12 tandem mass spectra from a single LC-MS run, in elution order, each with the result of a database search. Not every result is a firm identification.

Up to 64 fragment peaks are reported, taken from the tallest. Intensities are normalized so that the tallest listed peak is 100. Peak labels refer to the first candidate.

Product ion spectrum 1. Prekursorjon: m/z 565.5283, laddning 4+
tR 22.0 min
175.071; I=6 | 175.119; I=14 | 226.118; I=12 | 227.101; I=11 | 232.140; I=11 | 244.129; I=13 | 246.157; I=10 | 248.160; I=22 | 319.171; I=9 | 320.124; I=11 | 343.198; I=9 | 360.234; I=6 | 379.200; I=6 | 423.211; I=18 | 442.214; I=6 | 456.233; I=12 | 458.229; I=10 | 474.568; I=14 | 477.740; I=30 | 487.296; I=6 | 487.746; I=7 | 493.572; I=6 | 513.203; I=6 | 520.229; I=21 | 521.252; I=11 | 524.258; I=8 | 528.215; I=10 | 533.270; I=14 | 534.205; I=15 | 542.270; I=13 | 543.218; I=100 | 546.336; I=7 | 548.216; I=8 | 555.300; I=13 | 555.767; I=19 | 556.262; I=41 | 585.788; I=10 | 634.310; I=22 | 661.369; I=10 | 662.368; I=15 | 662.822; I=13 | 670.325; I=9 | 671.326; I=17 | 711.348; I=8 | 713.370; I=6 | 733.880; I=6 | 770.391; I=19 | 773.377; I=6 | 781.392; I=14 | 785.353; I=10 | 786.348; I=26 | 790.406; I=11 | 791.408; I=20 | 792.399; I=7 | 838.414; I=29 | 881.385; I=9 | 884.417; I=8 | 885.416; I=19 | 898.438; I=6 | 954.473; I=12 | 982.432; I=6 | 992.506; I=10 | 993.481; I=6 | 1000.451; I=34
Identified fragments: 175.12 y(1) +R, 232.14 y(2) +G, 319.17 y(3) +S, 456.23 y(4) +H, 713.37 y(7) +GSI, 770.39 y(8) +G, 898.44 y(9) +Q, 542.27 y(12)²⁺ +GGA, 585.79 y(13)²⁺ +S, 634.31 y(14)²⁺ +P, 423.21 y(14)³⁺, 662.82 y(15)²⁺ +G, 442.21 y(15)³⁺, 711.35 y(16)²⁺ +P, 474.57 y(16)³⁺, 493.57 y(17)³⁺ +G, 555.30 b(7), 781.39 b(9) +PE, 838.41 b(10) +G, 992.51 b(12) +PG, 533.27 y(12)-H2O²⁺, 993.48 y(22)-NH3²⁺, 487.75 b(12)-H2O²⁺, 226.12 internal-GAP
Potential peptides:
  AGAGR(+14.02)GAPEGPGPSGGAQGGSIHSGR, fair, 80%

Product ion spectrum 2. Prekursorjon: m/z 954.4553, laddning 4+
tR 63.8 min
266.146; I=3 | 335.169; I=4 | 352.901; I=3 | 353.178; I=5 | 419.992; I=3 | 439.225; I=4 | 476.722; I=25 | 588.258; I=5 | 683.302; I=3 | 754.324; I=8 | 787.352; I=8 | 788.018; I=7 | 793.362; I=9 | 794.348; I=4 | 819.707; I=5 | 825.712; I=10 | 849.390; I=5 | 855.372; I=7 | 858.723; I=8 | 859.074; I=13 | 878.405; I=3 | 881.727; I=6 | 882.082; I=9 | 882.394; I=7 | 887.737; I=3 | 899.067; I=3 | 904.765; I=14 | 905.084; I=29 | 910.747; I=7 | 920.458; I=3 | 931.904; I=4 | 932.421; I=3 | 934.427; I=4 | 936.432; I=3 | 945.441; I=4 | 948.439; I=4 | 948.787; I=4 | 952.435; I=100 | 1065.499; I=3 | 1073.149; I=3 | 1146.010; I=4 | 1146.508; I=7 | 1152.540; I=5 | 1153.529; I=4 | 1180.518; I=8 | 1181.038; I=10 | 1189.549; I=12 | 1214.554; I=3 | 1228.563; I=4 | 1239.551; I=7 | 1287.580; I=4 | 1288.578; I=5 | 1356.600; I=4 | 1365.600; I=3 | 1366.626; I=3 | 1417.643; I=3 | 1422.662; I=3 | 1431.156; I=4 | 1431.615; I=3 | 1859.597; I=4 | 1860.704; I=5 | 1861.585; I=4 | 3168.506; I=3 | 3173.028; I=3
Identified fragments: 439.23 y(3) +TYR, 683.30 y(5) +ED, 754.32 y(6) +A, 855.37 y(7) +T, 952.44 y(8) +P, 476.72 y(8)²⁺, 1065.50 y(9) +L, 1152.54 y(10) +S, 1239.55 y(11) +S, 588.26 b(6), 1146.01 b(22)²⁺, 1189.55 b(23)²⁺ +S, 793.36 b(23)³⁺, 825.71 b(24)³⁺ +P, 1287.58 b(25)²⁺ +V, 858.72 b(25)³⁺, 887.74 b(26)³⁺ +S, 1431.16 b(28)²⁺ +SL, 934.43 y(8)-H2O, 932.42 b(18)-NH3²⁺, 1180.52 b(23)-H2O²⁺, 1181.04 b(23)-NH3²⁺, 1365.60 b(27)-H2O²⁺, 1422.66 b(28)-NH3²⁺, 1146.51 b(22)²⁺ M+1
Potential peptides:
  KEAGSDFGPETSPVLHLDHSADSPVSSLPTAEDTYR picked at isotope +2, good, 90%
Calculated mass: 3811.7813 Da
Explained intensity: 55%
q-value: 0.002
Residues the ladder does not order: K1-D6, F7-D22, E32-D33, T34-R36

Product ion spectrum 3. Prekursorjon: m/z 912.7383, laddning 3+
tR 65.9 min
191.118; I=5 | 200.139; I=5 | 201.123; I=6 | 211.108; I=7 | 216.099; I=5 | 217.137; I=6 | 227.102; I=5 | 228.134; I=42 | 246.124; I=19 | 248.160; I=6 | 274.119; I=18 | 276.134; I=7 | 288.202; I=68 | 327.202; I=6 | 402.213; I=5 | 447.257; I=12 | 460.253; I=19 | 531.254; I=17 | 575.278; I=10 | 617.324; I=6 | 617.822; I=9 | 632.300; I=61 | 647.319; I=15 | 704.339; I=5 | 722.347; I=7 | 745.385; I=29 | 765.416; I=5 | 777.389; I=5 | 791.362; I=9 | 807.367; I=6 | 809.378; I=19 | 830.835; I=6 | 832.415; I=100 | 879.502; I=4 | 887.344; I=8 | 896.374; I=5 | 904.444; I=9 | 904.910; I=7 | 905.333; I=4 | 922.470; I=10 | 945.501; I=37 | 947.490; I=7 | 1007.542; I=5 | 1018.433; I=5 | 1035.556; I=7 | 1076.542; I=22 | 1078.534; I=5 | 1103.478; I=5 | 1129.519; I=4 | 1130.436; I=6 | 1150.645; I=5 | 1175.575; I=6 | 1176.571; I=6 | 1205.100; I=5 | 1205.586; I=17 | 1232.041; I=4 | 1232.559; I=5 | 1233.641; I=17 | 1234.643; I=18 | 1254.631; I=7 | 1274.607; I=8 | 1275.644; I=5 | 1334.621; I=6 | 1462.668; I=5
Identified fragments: 288.20 y(2) +IR, 460.25 y(4) +GD, 575.28 y(5) +D, 632.30 y(6) +G, 745.39 y(7) +L, 832.42 y(8) +S, 945.50 y(9) +I, 1076.54 y(10) +M, 1205.59 y(11) +E, 1334.62 y(12) +E, 1462.67 y(13) +Q, 1103.48 y(20)²⁺, 1232.04 y(22)²⁺ +KE, 274.12 b(2) +SW, 402.21 b(3) +K, 531.25 b(4) +E, 830.84 b(14)²⁺, 896.37 b(15)²⁺ +M, 887.34 b(15)-H2O²⁺, 246.12 a(2), 200.14 internal-QV-CO, 201.12 internal-IS, 228.13 internal-QV
Potential peptides:
  SWKEP(+15.99)CQVQS(-18.01)CQEEMISLGDGDIR, tentative, 40%

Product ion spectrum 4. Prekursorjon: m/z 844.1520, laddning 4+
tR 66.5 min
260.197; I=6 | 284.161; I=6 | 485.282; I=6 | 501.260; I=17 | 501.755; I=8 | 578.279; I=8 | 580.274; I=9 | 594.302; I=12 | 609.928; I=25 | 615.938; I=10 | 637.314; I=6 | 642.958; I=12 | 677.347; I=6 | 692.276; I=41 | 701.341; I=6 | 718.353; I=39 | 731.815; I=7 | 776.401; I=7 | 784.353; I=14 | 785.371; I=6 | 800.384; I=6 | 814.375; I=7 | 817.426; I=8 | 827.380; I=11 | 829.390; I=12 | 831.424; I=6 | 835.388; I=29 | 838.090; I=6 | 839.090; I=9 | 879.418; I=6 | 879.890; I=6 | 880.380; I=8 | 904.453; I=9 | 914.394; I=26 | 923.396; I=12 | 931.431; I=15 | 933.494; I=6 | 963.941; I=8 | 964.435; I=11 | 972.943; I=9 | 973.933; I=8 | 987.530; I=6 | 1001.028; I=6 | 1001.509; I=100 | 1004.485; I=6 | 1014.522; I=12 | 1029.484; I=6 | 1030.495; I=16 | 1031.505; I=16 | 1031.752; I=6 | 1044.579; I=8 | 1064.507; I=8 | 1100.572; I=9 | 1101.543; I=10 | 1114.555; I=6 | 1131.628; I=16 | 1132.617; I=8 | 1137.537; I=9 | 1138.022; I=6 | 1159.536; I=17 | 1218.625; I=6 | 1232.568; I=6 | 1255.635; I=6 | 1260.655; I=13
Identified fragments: 718.35 y(7), 817.43 y(8) +V, 904.45 y(9) +S, 1001.51 y(10) +P, 501.26 y(10)²⁺, 1100.57 y(11) +V, 692.28 b(6), 731.82 b(14)²⁺, 879.89 b(17)²⁺ +PAQ, 923.40 b(18)²⁺ +S, 615.94 b(18)³⁺, 972.94 b(19)²⁺ +V, 1029.48 b(20)²⁺ +L, 1137.54 b(22)²⁺ +SE, 701.34 y(7)-NH3, 800.38 y(8)-NH3, 594.30 b(6)-H3PO4, 914.39 b(18)-H2O²⁺, 963.94 b(19)-H2O²⁺, 964.44 b(19)-NH3²⁺, 284.16 internal-VPS
Potential peptides:
  RVS(+79.97)GPDPKPGSNCSPAQSVLSEVPSVPTNGMAK, fair, 80%

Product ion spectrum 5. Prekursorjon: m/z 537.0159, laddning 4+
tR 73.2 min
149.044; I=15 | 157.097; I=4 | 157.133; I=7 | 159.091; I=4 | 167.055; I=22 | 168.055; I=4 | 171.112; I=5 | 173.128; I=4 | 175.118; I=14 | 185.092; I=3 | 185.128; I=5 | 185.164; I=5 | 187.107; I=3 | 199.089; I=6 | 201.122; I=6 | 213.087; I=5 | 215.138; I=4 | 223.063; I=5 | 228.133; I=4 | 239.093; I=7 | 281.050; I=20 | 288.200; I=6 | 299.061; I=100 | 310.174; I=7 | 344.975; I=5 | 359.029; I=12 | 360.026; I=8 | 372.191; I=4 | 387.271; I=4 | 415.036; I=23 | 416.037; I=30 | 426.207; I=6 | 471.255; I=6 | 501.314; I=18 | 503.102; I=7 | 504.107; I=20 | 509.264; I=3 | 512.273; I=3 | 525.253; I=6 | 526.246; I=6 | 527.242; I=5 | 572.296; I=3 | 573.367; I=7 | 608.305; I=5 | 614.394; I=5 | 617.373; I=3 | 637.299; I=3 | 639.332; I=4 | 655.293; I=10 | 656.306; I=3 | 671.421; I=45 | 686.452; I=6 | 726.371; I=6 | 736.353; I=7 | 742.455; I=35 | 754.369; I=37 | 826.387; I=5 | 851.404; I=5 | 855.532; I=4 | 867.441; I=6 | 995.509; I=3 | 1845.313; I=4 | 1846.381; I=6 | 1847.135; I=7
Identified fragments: 310.17 y(2) +YK, 526.25 y(4) +SE, 639.33 y(5) +L, 851.40 y(7) +PD, 426.21 y(7)²⁺, 525.25 b(8)²⁺, 736.35 y(6)-H2O, 159.09 immonium W
Potential peptides:
  KTFDQWKDMIPDLSEYK picked at isotope +1, good, 85%
Calculated mass: 2143.0296 Da
Explained intensity: 7%
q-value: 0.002
Residues the ladder does not order: K1-D8, M9-I10, P11-D12, S14-E15, Y16-K17

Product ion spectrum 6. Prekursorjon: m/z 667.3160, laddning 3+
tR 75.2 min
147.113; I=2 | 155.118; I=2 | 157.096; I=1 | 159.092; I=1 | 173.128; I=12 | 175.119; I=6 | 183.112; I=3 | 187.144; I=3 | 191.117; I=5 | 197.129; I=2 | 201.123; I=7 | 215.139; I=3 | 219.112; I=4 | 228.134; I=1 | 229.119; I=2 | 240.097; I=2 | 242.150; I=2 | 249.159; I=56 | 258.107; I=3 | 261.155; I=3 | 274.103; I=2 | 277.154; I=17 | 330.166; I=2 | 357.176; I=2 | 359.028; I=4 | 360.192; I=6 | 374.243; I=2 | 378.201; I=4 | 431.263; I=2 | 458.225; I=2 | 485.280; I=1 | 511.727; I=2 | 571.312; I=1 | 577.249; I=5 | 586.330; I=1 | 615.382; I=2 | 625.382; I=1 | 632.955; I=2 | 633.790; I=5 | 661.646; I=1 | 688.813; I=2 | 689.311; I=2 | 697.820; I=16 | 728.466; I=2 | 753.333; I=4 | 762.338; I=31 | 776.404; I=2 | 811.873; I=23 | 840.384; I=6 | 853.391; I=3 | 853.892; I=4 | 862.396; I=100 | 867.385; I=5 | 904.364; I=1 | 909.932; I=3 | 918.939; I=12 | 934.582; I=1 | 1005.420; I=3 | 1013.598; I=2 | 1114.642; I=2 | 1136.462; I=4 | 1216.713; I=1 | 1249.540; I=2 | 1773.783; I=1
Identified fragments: 175.12 y(1) +R, 577.25 y(10)²⁺, 633.79 y(11)²⁺ +I, 697.82 y(12)²⁺ +Q, 762.34 y(13)²⁺ +E, 811.87 y(14)²⁺ +V, 862.40 y(15)²⁺ +T, 918.94 y(16)²⁺ +L, 277.15 b(2) +YL, 378.20 b(3) +T, 1136.46 y(10)-NH3, 1249.54 y(11)-NH3, 688.81 y(12)-H2O²⁺, 689.31 y(12)-NH3²⁺, 753.33 y(13)-H2O²⁺, 853.39 y(15)-H2O²⁺, 853.89 y(15)-NH3²⁺, 909.93 y(16)-H2O²⁺, 360.19 b(3)-H2O, 249.16 a(2), 661.65 p-NH3³⁺, 173.13 internal-TV-CO, 183.11 internal-TV-H2O, 187.14 internal-LT-CO, 197.13 internal-LT-H2O, 201.12 internal-TV, 215.14 internal-LT, 229.12 internal-VE, 240.10 internal-EQ-H2O, 242.15 internal-QI, 258.11 internal-EQ, 330.17 internal-TVE, 357.18 internal-VEQ, 458.23 internal-TVEQ
Potential peptides:
  YLTVEQIM(+15.99)T(-18.01)CVADTCRR, speculative, 30%
  YLTVEQIM(+15.99)TCVADT(-18.01)CRR, speculative, 30%
  YLTVEQIM(+15.99)TCVAD(-18.01)TCRR, speculative, 25%

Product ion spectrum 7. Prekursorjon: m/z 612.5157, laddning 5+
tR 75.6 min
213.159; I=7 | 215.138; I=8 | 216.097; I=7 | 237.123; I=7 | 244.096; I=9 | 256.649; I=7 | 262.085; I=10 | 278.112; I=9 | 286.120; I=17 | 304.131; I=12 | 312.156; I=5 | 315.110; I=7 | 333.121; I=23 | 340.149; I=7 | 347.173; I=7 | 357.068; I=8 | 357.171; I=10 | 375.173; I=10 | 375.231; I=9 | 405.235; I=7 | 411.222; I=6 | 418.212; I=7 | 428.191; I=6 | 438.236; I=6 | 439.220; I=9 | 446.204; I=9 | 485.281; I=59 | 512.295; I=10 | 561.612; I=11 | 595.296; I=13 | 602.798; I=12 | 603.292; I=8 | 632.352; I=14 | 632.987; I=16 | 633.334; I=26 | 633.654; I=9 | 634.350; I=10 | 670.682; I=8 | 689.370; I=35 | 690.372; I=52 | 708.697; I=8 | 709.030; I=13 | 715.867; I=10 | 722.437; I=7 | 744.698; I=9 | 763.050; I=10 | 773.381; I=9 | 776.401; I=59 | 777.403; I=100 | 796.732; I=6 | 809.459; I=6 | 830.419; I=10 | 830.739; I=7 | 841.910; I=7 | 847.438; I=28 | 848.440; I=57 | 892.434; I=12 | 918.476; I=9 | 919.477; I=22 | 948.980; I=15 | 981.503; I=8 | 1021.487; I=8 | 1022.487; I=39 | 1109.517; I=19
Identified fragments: 375.23 y(3) +SIR, 512.30 y(4) +H, 256.65 y(4)²⁺, 722.44 y(6) +PL, 809.46 y(7) +S, 405.24 y(7)²⁺, 981.50 y(9) +GD, 634.35 y(12)²⁺ +GTK, 715.87 y(13)²⁺ +Y, 773.38 y(14)²⁺ +D, 841.91 y(15)²⁺ +H, 561.61 y(15)³⁺, 892.43 y(16)²⁺ +T, 595.30 y(16)³⁺, 948.98 y(17)²⁺ +L, 632.99 y(17)³⁺, 670.68 y(18)³⁺ +I, 709.03 y(19)³⁺ +N(+0.98), 830.74 y(22)³⁺ +TTY, 244.10 b(2) +QD, 357.17 b(3) +I, 340.15 b(3)-NH3, 438.24 b(4)-H2O, 439.22 b(4)-NH3, 216.10 a(2)
Potential peptides:
  QDIVLTTYN(+0.98)ILTHDYGTKGDSPLHSIR, fair, 65%
  QDIVLTTYNILTHDYGTKGDSPLHSIR picked at isotope +1, speculative, 15%
  Q(+0.98)DIVLTTYNILTHDYGTKGDSPLHSIR, speculative, 15%

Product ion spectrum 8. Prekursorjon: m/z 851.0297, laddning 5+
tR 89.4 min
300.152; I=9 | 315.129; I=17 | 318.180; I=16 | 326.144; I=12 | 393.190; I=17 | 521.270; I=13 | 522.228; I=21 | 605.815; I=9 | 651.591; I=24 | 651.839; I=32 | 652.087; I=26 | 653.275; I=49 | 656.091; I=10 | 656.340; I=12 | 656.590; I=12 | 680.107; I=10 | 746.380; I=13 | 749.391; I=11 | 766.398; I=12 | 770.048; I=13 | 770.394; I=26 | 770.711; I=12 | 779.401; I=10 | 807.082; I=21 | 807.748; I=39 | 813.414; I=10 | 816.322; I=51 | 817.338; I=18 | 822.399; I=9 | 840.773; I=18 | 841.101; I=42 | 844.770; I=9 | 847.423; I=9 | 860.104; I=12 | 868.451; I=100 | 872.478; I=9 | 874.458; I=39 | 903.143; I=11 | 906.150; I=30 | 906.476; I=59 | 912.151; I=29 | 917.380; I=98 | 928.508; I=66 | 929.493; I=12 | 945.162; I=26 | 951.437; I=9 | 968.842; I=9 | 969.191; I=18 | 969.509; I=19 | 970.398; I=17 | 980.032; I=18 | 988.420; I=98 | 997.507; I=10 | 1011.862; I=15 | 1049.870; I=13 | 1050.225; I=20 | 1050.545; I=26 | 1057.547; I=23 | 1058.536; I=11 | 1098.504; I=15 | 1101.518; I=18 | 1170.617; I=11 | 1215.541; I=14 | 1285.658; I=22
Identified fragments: 393.19 y(3) +SMR, 522.23 y(4) +E, 653.28 y(5) +M, 816.32 y(6) +Y, 917.38 y(7) +T, 988.42 y(8) +A, 1101.52 y(9) +L, 1215.54 y(10) +N, 1050.55 b(17)²⁺, 746.38 b(18)³⁺ +H, 770.05 b(19)³⁺ +A, 807.75 b(20)³⁺ +L, 840.77 b(21)³⁺ +V, 874.46 b(22)³⁺ +T, 912.15 b(23)³⁺ +L, 945.16 b(24)³⁺ +V, 968.84 b(25)³⁺ +A, 1011.86 b(26)³⁺ +E, 1049.87 b(27)³⁺ +N, 970.40 y(8)-H2O, 997.51 y(18)-H2O²⁺, 300.15 internal-VAE, 315.13 internal-AEN, 841.10 b(21)³⁺ M+1
Potential peptides:
  SPHVFYRHDLINQLQHNHALVTLVAENLATYMESMR picked at isotope +3, tentative, 40%
  SPHVFYRHDLIN(+0.98)QLQHNHALVTLVAENLATYMESMR picked at isotope +2, speculative, 20%
  SPHVFYRHDLINQLQHN(+0.98)HALVTLVAENLATYMESMR picked at isotope +2, speculative, 15%

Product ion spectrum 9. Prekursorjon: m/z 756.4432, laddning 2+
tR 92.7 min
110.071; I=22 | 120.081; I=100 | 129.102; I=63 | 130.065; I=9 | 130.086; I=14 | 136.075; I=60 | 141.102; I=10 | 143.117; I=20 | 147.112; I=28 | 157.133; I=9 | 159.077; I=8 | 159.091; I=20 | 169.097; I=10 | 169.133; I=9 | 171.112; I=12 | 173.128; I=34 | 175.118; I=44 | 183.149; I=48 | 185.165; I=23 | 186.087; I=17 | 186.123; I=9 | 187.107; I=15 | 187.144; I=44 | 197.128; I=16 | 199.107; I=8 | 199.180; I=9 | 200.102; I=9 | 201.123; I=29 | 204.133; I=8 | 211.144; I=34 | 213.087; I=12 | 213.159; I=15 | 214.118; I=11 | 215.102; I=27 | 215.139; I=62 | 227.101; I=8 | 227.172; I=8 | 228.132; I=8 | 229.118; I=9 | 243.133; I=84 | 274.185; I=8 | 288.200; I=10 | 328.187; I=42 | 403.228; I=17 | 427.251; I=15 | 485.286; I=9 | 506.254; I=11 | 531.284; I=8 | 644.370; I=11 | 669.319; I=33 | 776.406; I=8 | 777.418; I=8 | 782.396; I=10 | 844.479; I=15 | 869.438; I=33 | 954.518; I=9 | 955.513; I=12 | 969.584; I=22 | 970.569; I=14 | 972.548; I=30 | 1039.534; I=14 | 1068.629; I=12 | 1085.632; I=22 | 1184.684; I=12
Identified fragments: 175.12 y(1) +R, 274.19 y(2) +V, 403.23 y(3) +E, 531.28 y(4) +Q, 644.37 y(5) +L, 844.48 y(7) +TV, 972.55 y(8) +Q, 1085.63 y(9) +L, 1184.68 y(10) +V, 215.10 b(2) +N(+0.98)V, 328.19 b(3) +I, 427.25 b(4) +V, 954.52 y(8)-H2O, 955.51 y(8)-NH3, 187.11 a(2)
Potential peptides:
  N(+0.98)VIVLQTVLQEVR, firm, 98%
Calculated mass: 1510.8719 Da
Explained intensity: 21%
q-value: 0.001
Residues the ladder does not order: N1-V2, T7-V8

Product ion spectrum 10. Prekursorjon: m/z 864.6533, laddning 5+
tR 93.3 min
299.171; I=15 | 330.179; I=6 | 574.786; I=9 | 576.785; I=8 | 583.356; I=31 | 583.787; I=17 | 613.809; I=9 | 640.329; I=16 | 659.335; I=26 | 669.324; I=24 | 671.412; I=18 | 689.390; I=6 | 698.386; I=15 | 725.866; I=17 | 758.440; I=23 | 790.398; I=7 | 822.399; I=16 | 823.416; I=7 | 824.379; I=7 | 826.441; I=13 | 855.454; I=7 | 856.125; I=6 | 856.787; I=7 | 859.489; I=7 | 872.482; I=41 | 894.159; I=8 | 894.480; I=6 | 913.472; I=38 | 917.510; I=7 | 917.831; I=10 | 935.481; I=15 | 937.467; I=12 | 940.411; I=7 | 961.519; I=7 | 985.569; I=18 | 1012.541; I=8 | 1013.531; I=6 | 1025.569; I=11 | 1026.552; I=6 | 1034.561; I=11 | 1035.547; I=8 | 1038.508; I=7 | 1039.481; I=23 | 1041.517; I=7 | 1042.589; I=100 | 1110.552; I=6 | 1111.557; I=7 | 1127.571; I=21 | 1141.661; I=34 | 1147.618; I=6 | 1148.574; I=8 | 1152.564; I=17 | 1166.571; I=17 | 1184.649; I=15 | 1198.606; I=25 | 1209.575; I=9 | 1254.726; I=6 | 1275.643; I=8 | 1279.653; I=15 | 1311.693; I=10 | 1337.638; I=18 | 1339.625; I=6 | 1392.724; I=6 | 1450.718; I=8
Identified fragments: 659.34 y(6), 822.40 y(7) +Y, 935.48 y(8) +L, 1034.56 y(9) +V, 1147.62 y(10) +L, 856.13 y(22)³⁺, 917.51 y(24)³⁺ +AL, 1041.52 b(9), 1275.64 b(11) +SF, 1279.65 b(22)²⁺, 330.18 b(3)-H2O, 1110.55 b(10)-H2O, 1111.56 b(10)-NH3
Potential peptides:
  FSLLSQHDISFYEALESDPLHKELLEKLVLYPSAQEK picked at isotope +2, good, 90%
Calculated mass: 4316.2257 Da
Explained intensity: 15%
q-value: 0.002
Residues the ladder does not order: F1-I9, S10-F11, Y12-E13, A14-L15, E16-K22, E23-K27, P32-K37

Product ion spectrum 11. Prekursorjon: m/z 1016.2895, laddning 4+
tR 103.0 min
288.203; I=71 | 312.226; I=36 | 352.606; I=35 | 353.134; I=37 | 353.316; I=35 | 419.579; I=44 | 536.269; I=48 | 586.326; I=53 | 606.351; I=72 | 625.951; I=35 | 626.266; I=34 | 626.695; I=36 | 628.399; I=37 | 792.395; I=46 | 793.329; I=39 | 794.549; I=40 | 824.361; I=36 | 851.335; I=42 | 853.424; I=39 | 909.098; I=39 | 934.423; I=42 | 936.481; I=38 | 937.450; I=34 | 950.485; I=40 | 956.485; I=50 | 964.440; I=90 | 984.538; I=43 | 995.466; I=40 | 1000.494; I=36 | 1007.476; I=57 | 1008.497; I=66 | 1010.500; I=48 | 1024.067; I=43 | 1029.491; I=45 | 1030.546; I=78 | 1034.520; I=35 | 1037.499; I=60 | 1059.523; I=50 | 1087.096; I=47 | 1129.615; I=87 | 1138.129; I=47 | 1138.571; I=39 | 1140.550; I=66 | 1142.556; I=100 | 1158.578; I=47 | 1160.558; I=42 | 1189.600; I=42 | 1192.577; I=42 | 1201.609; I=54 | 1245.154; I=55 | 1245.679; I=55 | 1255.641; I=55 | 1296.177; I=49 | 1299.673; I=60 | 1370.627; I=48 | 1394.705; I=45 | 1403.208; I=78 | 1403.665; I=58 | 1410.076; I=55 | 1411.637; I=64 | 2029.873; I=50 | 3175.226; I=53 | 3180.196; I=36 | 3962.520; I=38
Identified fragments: 288.20 y(2) +LR, 606.35 y(10)²⁺, 1030.55 y(17)²⁺, 1087.10 y(18)²⁺ +L, 1245.15 y(21)²⁺ +SQT, 1403.21 y(24)²⁺ +SQT, 956.49 b(8), 536.27 b(9)²⁺ +D, 1142.56 b(10) +A, 1255.64 b(11) +I, 950.49 b(25)³⁺, 1394.71 y(24)-NH3²⁺
Potential peptides:
  TLRVEEVEDAISQTSQTLQLLIEHDPVSQRLDQLR picked at isotope +2, tentative, 60%

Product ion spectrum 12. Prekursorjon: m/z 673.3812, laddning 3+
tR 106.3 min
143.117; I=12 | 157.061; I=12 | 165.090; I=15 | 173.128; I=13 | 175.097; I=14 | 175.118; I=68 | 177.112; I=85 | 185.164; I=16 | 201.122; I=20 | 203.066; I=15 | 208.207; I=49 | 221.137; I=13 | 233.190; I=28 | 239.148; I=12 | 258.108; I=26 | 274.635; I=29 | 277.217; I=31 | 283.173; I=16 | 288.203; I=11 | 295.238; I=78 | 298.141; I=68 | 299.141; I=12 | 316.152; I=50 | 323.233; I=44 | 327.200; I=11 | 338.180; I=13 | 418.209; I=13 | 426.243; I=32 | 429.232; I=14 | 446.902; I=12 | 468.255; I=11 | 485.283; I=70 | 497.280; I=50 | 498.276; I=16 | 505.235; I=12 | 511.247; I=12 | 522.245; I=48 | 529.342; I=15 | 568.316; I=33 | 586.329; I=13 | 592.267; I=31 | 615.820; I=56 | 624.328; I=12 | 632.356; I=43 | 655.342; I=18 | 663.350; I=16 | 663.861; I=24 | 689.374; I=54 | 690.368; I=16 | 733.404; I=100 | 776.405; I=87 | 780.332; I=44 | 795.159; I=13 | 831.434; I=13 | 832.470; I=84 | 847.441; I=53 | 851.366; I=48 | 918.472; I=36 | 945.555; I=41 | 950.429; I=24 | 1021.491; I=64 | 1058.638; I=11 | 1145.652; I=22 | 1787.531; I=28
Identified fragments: 175.12 y(1) +R, 288.20 y(2) +L, 529.34 y(4) +LQ, 632.36 y(5) +C, 733.40 y(6) +T, 832.47 y(7) +V, 945.56 y(8) +L, 1058.64 y(9) +L, 203.07 b(2) +DS, 316.15 b(3) +L, 429.23 b(4) +I, 298.14 b(3)-H2O, 258.11 internal-AGE
Potential peptides:
  DSLIAGEALSLLVTCLQLR picked at isotope +3, firm, 99%
Calculated mass: 2014.1133 Da
Explained intensity: 27%
Residues the ladder does not order: D1-S2, A5-S10, L16-Q17

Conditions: The sample is from Homo sapiens. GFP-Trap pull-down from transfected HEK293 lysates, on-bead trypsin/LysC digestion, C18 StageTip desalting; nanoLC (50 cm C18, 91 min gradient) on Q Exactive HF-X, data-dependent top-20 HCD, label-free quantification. The sample: strain: HEK293; material: cell lysate; extract: GFP-Trap affinity pull-down. Proteolysis: trypsin. Note that the data were acquired on Q Exactive HF-X with HCD fragmentation.